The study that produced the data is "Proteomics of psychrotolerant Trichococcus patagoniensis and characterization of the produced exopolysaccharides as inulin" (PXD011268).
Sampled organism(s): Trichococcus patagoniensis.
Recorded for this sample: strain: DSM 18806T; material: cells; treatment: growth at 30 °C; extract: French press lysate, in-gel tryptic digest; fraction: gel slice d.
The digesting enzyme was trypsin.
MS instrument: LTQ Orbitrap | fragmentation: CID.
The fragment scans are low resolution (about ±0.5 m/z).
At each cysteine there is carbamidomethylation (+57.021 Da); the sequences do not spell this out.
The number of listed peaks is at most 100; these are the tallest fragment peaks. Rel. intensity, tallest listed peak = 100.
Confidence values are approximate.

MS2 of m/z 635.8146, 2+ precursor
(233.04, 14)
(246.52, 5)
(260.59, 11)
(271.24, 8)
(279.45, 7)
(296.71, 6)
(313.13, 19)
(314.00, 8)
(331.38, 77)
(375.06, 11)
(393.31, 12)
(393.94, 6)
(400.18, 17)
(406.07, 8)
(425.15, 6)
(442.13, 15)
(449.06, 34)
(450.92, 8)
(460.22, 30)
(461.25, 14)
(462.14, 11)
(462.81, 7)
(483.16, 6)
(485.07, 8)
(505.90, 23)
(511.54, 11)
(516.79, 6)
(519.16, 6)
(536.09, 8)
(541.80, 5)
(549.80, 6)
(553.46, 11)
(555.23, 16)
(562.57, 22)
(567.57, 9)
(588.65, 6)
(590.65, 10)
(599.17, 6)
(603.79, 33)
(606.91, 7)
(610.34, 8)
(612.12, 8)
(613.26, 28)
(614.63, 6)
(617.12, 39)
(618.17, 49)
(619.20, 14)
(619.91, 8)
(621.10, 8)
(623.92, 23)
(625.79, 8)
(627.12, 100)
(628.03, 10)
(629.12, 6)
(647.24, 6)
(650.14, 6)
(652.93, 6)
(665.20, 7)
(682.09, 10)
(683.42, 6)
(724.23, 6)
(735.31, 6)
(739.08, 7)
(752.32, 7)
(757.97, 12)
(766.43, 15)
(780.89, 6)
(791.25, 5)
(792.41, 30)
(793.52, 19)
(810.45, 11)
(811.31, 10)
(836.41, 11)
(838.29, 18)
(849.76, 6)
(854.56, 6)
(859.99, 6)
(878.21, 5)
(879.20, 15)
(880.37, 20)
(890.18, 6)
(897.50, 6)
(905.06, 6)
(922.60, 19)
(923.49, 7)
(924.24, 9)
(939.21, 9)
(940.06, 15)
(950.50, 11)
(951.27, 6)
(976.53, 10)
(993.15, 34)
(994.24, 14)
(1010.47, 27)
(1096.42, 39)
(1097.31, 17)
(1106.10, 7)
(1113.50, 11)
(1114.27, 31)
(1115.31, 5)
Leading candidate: FINSGYEERR (0.99)
Chemical formula: C55H83N17O18
Calculated monoisotopic mass: 1269.6102 Da
Precursor mass error: +3.5 ppm
Observed mass: 1269.615 Da
Annotation: a2 = 233.04; y2-H2O = 313.13; y2 = 331.38; b3 = 375.06; y7(2+) = 449.06; y3 = 460.22; y8(2+) = 505.90; b5 = 519.16; parent-H2O(2+) = 627.12; b6-NH3 = 665.20; y5-NH3 = 735.31; y5 = 752.32; y8 = 1010.47; b9 = 1096.42; b9 M+1 = 1097.31